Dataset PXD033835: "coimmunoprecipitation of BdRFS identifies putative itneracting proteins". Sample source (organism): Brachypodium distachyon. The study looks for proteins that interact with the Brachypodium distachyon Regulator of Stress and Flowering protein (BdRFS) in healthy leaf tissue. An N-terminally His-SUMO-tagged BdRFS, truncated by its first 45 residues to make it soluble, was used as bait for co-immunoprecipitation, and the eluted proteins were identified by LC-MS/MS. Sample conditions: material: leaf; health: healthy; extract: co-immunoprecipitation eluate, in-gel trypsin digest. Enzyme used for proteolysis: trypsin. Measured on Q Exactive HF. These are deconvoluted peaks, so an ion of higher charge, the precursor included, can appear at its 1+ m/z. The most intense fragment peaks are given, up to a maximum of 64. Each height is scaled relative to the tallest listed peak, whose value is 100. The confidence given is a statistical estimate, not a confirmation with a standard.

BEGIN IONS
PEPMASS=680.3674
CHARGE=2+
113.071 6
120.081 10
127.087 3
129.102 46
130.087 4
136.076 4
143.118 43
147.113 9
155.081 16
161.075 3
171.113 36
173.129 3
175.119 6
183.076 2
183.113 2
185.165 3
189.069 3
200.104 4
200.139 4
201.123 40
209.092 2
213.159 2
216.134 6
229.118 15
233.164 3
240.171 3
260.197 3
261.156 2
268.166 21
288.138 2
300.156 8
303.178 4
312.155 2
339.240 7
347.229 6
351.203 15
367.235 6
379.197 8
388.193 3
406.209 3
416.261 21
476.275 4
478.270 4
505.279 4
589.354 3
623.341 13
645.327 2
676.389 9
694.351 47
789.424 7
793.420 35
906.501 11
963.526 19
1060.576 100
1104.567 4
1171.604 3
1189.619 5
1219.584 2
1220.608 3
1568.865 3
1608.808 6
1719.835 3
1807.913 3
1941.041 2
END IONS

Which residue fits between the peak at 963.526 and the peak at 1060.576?
Between the peaks lies a gap of 97.050, matching proline (P), for which the residue mass is 97.053.

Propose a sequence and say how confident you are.
AVEPGLVYDLGAR (secure)

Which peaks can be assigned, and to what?
- 127.09: int PG-CO
- 136.08: imm(Y)
- 143.12: a(2)
- 155.08: int PG
- 171.11: b(2)
- 175.12: y(1)
- 185.17: int LV-CO
- 201.12: int VE-CO
- 213.16: int LV
- 229.12: int VE
- 268.17: int PGL
- 300.16: b(3)
- 303.18: y(3)
- 367.24: int PGLV
- 379.20: b(4)-H2O
- 416.26: y(4)
- 645.33: int PGLVYD
- 694.35: y(6)
- 793.42: y(7)
- 906.50: y(8)
- 963.53: y(9)
- 1060.58: y(10)
- 1171.60: y(11)-H2O
- 1189.62: y(11)

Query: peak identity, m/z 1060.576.
It is y(10) at m/z 1060.576: the last 10 residues (PGLVYDLGAR), charge 1+.

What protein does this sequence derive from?
Subtilisin-like protease (LOC100833972, A0A0Q3RMQ7), residues 614 to 626.

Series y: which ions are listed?
y1, y3, y4, y6, y7, y8, y9, y10 and y11.